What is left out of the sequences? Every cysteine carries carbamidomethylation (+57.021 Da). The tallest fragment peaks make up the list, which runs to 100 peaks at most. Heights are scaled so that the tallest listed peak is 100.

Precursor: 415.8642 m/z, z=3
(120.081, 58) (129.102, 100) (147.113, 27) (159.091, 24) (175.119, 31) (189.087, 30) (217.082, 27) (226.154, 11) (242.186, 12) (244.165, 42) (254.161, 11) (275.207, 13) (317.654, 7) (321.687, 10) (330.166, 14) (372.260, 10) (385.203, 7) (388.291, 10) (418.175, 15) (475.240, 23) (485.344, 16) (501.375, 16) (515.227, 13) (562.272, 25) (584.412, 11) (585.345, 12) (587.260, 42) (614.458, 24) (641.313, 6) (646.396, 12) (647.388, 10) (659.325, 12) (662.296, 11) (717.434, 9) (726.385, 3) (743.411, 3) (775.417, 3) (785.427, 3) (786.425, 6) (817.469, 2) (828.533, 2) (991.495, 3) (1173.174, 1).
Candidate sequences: {"RPMSDPSWNR": 0.99}
PTMs: none
Formula: C52H80N18O16S
Mass error: -1.0 ppm
Explained intensity: 27%
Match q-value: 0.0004
Precursor neutral mass: 1244.571 Da
Residues the ladder does not order: R1-P2, S4-D5, W8-N9
Matched peaks: 159.091 is imm(W); 175.119 is y1; 254.161 is b2; 330.166 is y5 2+; 385.203 is b3; 475.240 is y3; 562.272 is y4; 587.260 is b5; 641.313 is y5-H2O; 659.325 is y5

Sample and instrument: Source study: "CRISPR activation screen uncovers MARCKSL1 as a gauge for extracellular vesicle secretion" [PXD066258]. This one is from Homo sapiens. enzyme=trypsin. Fragmentation type: HCD.